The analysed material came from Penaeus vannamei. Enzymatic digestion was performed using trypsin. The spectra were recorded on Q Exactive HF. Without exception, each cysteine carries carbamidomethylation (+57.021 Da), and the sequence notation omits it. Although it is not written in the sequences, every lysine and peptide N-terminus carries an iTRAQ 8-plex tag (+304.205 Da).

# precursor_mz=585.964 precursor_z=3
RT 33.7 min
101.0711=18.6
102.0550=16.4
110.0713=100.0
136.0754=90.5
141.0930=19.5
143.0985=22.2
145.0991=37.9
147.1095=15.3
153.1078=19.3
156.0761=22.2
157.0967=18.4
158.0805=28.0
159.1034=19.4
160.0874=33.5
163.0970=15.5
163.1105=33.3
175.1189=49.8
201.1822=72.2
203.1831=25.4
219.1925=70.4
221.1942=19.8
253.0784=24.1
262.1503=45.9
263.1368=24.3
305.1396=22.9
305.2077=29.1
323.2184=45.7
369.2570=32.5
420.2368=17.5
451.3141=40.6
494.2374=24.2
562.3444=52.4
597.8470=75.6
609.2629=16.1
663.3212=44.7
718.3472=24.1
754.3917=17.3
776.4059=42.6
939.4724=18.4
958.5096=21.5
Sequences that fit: {"DNELYVANVGDSR": "firm, 99%"}
Elemental formula: C67[13C]7H118N21[15N]O27 | Backbone bonds with an ion: 7 of 12 | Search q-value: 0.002 | Protein: protein-serine/threonine phosphatase (C7M84_001877, A0A423TSF8) | Residues: 22-34 | Species: Penaeus vannamei | Residues whose order the peaks leave open: N2-E3, A7-D11
Interpreted peaks: Imm-E (102.0550) | Imm-Y (136.0754) | y1 (175.1189) | y2 (262.1503) | b1 (420.2368) | b3 (663.3212) | y7 (718.3472) | b4 (776.4059) | b5 (939.4724)